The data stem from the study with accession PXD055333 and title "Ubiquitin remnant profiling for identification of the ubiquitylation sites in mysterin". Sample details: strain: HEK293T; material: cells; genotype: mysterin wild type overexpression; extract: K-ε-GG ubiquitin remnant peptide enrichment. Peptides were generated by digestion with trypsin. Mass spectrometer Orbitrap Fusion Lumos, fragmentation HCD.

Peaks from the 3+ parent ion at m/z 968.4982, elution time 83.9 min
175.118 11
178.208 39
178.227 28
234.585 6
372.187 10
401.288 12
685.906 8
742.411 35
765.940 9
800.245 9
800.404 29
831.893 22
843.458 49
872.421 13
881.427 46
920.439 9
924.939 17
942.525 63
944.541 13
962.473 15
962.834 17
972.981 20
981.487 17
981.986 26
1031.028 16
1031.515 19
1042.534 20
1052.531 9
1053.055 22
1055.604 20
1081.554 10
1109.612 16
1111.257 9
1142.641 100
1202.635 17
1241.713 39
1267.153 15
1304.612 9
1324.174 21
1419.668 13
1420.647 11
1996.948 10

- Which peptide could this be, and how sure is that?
  KQDEWIK[+114.0429]FDDDKVSIVTPEDILR
Certainty: 85%
Could also be: KQDEWIKFDDDK[+114.0429]VSIVTPEDILR (15%)
The doubt is over which residue is modified.

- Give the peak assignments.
  175.118 [y1], 401.288 [y3], 742.411 [y6], 843.458 [y7], 942.525 [y8], 1055.604 [y9], 1142.641 [y10], 1241.713 [y11], 1052.531 [y17++], 1324.174 [y21++], 372.187 [b3], 800.404 [b6], 1042.534 [b7], 1304.612 [b9], 1419.668 [b10], 831.893 [b12++], 881.427 [b13++], 924.939 [b14++], 981.487 [b15++], 1031.028 [b16++], 1081.554 [b17++], 872.421 [b13-H2O++], 972.981 [b15-NH3++], 962.834 [parent-NH3+++], 981.986 [b15++ 13C]

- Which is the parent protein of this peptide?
  Ubiquitin carboxyl-terminal hydrolase 14 (USP14, P54578), residues 443 to 465.

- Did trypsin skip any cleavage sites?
  Total missed: 2 (after K1 and K12).